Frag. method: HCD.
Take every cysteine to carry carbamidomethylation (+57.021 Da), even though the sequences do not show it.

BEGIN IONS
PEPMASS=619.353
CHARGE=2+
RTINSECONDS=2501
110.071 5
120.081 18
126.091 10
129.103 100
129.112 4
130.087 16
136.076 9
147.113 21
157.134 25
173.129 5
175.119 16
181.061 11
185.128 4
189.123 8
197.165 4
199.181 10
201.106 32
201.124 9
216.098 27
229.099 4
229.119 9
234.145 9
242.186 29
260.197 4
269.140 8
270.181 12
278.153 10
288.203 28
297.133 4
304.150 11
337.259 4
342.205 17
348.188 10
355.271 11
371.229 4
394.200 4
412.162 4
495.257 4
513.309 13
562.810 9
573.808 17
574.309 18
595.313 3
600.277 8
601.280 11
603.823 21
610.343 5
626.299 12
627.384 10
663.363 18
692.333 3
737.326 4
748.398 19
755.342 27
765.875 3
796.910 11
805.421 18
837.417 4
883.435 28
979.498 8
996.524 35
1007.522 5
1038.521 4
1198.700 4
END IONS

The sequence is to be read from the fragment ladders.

Neutral precursor mass: 1236.691 Da, from m/z 619.353 at charge 2+.

Start at 19.018 (water plus a proton) and follow the y series from the C-terminus:
y1 147.113: +128.095 = K
y2 234.145: +87.032 = S
y3 348.188: +114.043 = N
y4 495.257: +147.069 = F
y5 626.299: +131.042 = M
y6 755.342: +129.043 = E
y7 883.435: +128.093 = K
y8 996.524: +113.089 = L/I
From the final y ion to the whole peptide (MH+): 241.17 = a gap (could be K + L/I, in either order)

b series, reading in from the N-terminus, initial value a proton (1.007):
b2 242.186: +241.179 = a gap (could be K + L/I, in either order)
b3 355.271: +113.085 = L/I

That gives {241.179}LKEMFNSK; these steps do not settle the rest. Leu and Ile weigh the same, so both are written L.

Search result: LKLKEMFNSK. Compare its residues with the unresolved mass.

- LK: calculated 241.179, observed 241.179
Calculated mass 1236.690 Da; observed 1236.691 Da.

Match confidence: 99%
Peak labels:
120.081	immonium F
129.103	y1-H2O
130.087	y1-NH3
147.113	y1
234.145	y2
242.186	b2
337.259	b3-H2O
348.188	y3
355.271	b3
371.229	int. LKE
495.257	y4
562.810	y9 2+
610.343	precursor-H2O 2+
626.299	y5
737.326	y6-H2O
755.342	y6
883.435	y7
979.498	y8-NH3
996.524	y8